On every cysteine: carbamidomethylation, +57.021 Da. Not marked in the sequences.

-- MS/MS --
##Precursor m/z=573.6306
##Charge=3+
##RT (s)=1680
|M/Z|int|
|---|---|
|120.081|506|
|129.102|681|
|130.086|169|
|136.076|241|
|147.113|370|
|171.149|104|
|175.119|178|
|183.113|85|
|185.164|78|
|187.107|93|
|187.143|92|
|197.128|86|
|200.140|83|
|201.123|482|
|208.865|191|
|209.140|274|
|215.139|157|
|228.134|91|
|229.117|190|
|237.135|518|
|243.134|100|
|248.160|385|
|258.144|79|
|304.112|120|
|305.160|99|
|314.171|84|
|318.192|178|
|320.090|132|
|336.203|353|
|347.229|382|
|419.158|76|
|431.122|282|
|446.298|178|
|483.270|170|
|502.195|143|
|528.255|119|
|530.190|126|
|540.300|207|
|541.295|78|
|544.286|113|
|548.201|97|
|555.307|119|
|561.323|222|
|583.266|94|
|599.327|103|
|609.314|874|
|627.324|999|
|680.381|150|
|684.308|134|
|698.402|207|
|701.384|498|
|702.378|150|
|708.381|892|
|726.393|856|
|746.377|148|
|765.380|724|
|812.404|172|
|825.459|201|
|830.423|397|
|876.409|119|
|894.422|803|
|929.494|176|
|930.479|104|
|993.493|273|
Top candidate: HVVFGSVVEGM[Oxidation]DVVTK (secure, 99%)
Modified residues: oxidation on M11 | Molecular formula: C76H123N19O24S | Precursor mass error: -0.5 ppm | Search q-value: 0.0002 | Source protein: Peptidyl-prolyl cis-trans isomerase (pdam_00014263, A0A3M6UIN0)
Marked peaks:
- 147.113: y1
- 248.160: y2
- 347.229: y3
- 446.298: y4
- 561.323: y5
- 765.380: y7
- 894.422: y8
- 993.493: y9
- 237.135: b2
- 336.203: b3
- 483.270: b4
- 627.324: b6
- 726.393: b7
- 825.459: b8
- 129.102: y1-H2O
- 130.086: y1-NH3
- 215.139: y4-NH3++
- 701.384: y7-CH4SO
- 830.423: y8-CH4SO
- 876.409: y8-H2O
- 929.494: y9-CH4SO
- 318.192: b3-H2O
- 609.314: b6-H2O
- 305.160: b6-H2O++
- 708.381: b7-H2O
- 209.140: a2
- 599.327: a6
- 698.402: a7
- 183.113: internal VT-H2O
- 187.107: internal SV
- 201.123: internal VT
- 229.117: internal VE
- 314.171: internal DVV
- 320.090: internal GM[Oxidation]D
- 419.158: internal GM[Oxidation]DV
- 120.081: immonium F

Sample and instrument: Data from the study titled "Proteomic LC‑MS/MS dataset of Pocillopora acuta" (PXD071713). Taxonomy: Pocillopora acuta. Pools of 10 larvae extracted with TFA and neutralised with Tris, reduced (TCEP), alkylated (chloroacetamide), trypsin-digested and C18-desalted. NanoLC on CSH C18 with a 45 min gradient, Q Exactive HF, positive ESI, Top20 DDA. Conditions of this sample: material: whole larvae (pool of 10); time: planula larva. Proteins were cut into peptides with trypsin. The mass spectrometer used was Q Exactive HF, with HCD as the fragmentation method.